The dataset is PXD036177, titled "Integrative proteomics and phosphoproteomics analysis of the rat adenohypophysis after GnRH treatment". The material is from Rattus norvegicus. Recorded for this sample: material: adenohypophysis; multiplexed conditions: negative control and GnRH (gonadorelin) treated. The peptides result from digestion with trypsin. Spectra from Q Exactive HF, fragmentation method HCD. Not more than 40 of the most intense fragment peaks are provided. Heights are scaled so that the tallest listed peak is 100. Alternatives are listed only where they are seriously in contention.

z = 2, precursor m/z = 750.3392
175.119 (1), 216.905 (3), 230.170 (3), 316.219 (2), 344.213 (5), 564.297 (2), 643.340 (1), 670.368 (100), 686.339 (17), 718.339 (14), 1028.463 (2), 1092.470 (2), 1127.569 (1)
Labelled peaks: y1 +R at 175.119, b1 +(+229.16)-N at 344.213, b4 +PAM at 643.340, y9-CH4SO at 1092.470, a1 at 316.219, precursor-CH4SO++ at 718.339, tag ion at 230.170
Sequence: (+229.16)-NPAMM(+15.99)QEMM(+15.99)R
ID confidence: 30%
Could also be: (+229.16)-NPAMM(+15.99)QEM(+15.99)MR (30%); (+229.16)-NPAMMQEM(+15.99)M(+15.99)R (25%)